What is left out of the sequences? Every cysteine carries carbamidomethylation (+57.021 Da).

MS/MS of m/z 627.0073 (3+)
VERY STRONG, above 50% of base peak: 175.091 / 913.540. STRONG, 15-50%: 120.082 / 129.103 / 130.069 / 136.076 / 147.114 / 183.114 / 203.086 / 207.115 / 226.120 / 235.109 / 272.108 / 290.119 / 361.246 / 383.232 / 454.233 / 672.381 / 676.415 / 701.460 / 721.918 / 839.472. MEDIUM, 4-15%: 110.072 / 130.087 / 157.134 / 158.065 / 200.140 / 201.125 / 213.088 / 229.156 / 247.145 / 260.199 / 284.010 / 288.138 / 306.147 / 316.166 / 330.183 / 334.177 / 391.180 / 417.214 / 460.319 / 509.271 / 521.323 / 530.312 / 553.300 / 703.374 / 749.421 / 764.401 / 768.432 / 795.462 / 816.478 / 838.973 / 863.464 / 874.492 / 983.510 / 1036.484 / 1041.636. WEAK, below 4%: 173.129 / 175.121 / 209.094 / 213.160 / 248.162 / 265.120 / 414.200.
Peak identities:
  147.114 y1
  260.199 y2
  361.246 y3
  460.319 y4
  701.460 y6
  913.540 y8
  1041.636 y9
  521.323 y9++
  672.381 y12++
  721.918 y13++
  838.973 y15++
  874.492 y16++
  203.086 b2
  290.119 b3
  129.103 y1-H2O
  130.087 y1-NH3
  272.108 b3-H2O
  175.091 a2
  173.129 int VT-CO
  183.114 int VT-H2O
  201.125 int VT
  207.115 int SF-CO
  213.088 int PD
  235.109 int SF
  247.145 int FV
  288.138 int ASF-H2O
  306.147 int ASF
  316.166 int SFV-H2O
  334.177 int SFV
  454.233 int PDLQ
  553.300 int PDLQV
  120.082 immonium F
Sequence: MASFVTSNKPDLQVTIK
Estimated probability: 99%
PTMs: none
Formula: C83H139N21O26S
Theoretical neutral mass: 1877.9921 Da
Precursor error: +4.2 ppm
Bond coverage: 12 of 16
Organism: Homo sapiens
Order taken from the database: T6-N8, P10-D11, L12-Q13

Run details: The sample under study is from Homo sapiens. Fragmentation: HCD.